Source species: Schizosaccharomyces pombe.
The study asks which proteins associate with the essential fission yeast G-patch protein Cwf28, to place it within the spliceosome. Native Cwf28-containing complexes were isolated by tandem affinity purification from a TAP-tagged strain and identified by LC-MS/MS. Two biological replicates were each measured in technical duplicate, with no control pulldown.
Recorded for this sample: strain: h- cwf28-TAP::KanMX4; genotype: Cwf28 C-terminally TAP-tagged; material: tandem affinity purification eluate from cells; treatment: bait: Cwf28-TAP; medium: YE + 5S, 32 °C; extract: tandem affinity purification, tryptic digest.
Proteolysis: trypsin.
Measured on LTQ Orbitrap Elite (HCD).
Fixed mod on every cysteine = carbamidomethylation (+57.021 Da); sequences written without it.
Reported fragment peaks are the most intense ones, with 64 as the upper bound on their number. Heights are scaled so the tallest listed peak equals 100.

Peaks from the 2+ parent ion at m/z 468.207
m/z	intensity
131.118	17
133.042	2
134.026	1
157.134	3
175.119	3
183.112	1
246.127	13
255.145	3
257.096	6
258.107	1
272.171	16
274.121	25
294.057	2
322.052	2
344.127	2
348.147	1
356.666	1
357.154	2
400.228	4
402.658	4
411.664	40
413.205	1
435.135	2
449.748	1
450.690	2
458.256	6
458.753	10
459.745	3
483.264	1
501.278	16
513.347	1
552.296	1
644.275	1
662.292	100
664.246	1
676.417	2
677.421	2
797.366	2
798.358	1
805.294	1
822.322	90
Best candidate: ICCTQ[+0.9840]PR
Conf.: leaning
Fragment assignments: 175.119 -> y1 | 272.171 -> y2 | 662.292 -> y5 | 822.322 -> y6 | 411.664 -> y6(2+) | 274.121 -> b2 | 664.246 -> b5 | 255.145 -> y2-17 | 644.275 -> y5-18 | 805.294 -> y6-17 | 402.658 -> y6-18(2+) | 246.127 -> a2 | 133.042 -> Imm-C(cam)